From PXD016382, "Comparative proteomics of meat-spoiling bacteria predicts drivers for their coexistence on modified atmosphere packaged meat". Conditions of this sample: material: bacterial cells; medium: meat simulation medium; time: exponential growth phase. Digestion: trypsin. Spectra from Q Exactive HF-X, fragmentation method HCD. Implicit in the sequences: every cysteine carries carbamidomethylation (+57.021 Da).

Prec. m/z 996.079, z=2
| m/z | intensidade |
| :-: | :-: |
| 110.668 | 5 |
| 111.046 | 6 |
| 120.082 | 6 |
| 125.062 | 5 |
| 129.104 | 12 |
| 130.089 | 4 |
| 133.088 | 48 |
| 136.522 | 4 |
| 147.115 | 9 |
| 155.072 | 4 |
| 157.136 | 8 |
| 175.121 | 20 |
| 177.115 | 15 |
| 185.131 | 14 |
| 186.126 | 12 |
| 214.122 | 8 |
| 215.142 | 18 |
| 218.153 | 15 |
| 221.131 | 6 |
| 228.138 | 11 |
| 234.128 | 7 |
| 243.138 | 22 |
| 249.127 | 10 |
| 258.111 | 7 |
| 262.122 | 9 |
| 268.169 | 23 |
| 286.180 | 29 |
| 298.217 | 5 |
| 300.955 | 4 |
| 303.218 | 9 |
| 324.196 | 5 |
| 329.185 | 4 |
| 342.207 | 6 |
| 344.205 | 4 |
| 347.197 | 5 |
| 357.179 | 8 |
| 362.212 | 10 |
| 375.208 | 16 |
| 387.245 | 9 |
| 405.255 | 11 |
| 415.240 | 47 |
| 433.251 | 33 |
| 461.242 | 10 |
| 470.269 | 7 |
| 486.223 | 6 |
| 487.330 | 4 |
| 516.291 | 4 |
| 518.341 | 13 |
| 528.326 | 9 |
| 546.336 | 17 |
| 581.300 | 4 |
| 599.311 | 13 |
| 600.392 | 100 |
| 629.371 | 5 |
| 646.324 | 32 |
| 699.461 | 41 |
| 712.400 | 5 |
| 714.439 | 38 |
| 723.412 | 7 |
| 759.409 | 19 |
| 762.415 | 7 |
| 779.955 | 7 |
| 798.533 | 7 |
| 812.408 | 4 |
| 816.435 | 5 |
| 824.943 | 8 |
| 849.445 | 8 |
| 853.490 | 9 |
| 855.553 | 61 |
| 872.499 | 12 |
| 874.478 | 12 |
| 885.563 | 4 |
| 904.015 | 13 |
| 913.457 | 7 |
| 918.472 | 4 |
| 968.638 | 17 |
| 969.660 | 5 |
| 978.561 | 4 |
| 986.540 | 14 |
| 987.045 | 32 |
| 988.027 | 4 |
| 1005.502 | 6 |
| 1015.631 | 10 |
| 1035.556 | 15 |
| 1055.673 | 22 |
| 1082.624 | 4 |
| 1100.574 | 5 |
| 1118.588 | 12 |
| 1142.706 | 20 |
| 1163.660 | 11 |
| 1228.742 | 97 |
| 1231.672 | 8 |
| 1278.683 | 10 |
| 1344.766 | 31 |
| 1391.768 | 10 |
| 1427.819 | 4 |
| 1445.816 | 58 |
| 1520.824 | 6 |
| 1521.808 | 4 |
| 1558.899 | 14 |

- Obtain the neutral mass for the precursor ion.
  Take the m/z, subtract 1.00728, multiply what remains by 2, and you get 1990.143 Da.

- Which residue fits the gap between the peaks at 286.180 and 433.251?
  Peak-to-peak difference 147.071; matches phenylalanine (F), residue mass 147.068.

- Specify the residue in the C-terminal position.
  That is arginine (R).

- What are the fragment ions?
  120.082 [imm F] | 157.136 [a(2)] | 175.121 [y(1)] | 185.131 [b(2)] | 215.142 [internal LT] | 221.131 [internal TF-CO] | 249.127 [internal TF] | 268.169 [b(3)-H2O] | 286.180 [b(3)] | 303.218 [y(2)] | 344.205 [internal LTF-H2O] | 362.212 [internal LTF] | 405.255 [a(4)] | 415.240 [b(4)-H2O] | 433.251 [b(4)] | 518.341 [a(5)] | 528.326 [b(5)-H2O] | 546.336 [b(5)] | 600.392 [y(5)] | 629.371 [b(6)-H2O] | 699.461 [y(6)] | 723.412 [y(14)^2+] | 762.415 [b(7)] | 779.955 [y(15)^2+] | 798.533 [y(7)] | 849.445 [b(8)] | 853.490 [y(16)^2+] | 855.553 [y(8)] | 904.015 [y(17)^2+] | 918.472 [b(9)-H2O] | 968.638 [y(9)] | 1005.502 [b(10)-H2O] | 1055.673 [y(10)] | 1118.588 [b(11)-H2O] | 1142.706 [y(11)] | 1344.766 [y(13)] | 1391.768 [b(14)] | 1445.816 [y(14)] | 1558.899 [y(15)]

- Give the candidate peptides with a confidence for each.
  ALTFITDSSSIGVVPSIKR
Probability: 0.99

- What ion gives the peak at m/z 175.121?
  Ion: y(1). m/z: 175.121. Corresponds to the last residue (R), charge 1+.

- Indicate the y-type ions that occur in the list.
  y1, y2, y5, y6, y7, y8, y9, y10, y11, y13, y14, y15, y16 and y17.